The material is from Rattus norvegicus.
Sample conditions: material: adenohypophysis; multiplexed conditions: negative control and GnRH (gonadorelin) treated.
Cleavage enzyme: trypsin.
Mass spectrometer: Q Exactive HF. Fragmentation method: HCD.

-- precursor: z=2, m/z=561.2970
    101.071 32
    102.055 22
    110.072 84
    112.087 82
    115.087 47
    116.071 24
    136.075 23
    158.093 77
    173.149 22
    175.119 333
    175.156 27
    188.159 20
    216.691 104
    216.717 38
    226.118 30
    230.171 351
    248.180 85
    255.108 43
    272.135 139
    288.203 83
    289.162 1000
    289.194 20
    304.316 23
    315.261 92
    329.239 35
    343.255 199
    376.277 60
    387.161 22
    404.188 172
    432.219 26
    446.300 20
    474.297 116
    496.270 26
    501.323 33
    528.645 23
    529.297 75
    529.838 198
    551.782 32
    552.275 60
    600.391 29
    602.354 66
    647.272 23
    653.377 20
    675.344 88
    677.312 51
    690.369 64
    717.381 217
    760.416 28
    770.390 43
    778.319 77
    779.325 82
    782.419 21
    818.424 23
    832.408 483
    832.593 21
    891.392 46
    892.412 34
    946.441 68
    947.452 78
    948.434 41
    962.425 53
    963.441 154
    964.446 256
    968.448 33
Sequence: [TMT6plex]-IMSEQER
Assignment confidence: 95%
Runners-up: nothing close
Mods: a TMT 6/10/11-plex tag on the N-terminus; Formula: C43[13C]4H81N12[15N]O16S; Monoisotopic mass: 1120.5749 Da; Precursor mass error: +4.0 ppm; Backbone bonds with an ion: 5 of 6; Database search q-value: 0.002; Taxon: Rattus norvegicus; Measured neutral mass: 1120.579 Da
Labelled peaks:
    101.071 32 [Imm-Q]
    102.055 22 [Imm-E]
    110.072 84 [n/a]
    112.087 82 [Imm-R-NH3]
    115.087 47 [n/a]
    116.071 24 [n/a]
    136.075 23 [n/a]
    158.093 77 [y1-NH3]
    173.149 22 [n/a]
    175.119 333 [y1]
    175.156 27 [n/a]
    188.159 20 [n/a]
    216.691 104 [n/a]
    216.717 38 [n/a]
    226.118 30 [n/a]
    230.171 351 [intact tag]
    248.180 85 [n/a]
    255.108 43 [n/a]
    272.135 139 [y4-H2O++]
    288.203 83 [n/a]
    289.162 1000 [n/a]
    289.194 20 [n/a]
    304.316 23 [n/a]
    315.261 92 [a1]
    329.239 35 [n/a]
    343.255 199 [b1]
    376.277 60 [n/a]
    387.161 22 [n/a]
    404.188 172 [n/a]
    432.219 26 [y3]
    446.300 20 [a2]
    474.297 116 [b2]
    496.270 26 [n/a]
    501.323 33 [n/a]
    528.645 23 [n/a]
    529.297 75 [n/a]
    529.838 198 [n/a]
    551.782 32 [n/a]
    552.275 60 [n/a]
    600.391 29 [n/a]
    602.354 66 [n/a]
    647.272 23 [n/a]
    653.377 20 [n/a]
    675.344 88 [n/a]
    677.312 51 [n/a]
    690.369 64 [b4]
    717.381 217 [n/a]
    760.416 28 [n/a]
    770.390 43 [n/a]
    778.319 77 [n/a]
    779.325 82 [y6]
    782.419 21 [n/a]
    818.424 23 [b5]
    832.408 483 [n/a]
    832.593 21 [n/a]
    891.392 46 [n/a]
    892.412 34 [n/a]
    946.441 68 [n/a]
    947.452 78 [b6]
    948.434 41 [n/a]
    962.425 53 [n/a]
    963.441 154 [n/a]
    964.446 256 [n/a]
    968.448 33 [n/a]
Likely also present: [TMT6plex]-LMQDDNR, charge 2, m/z 560.79; its peaks: y2 289.162 | y3 404.188 | b3 602.354 | y5 647.272 | b4 717.381 | y6 778.319 | b5 832.408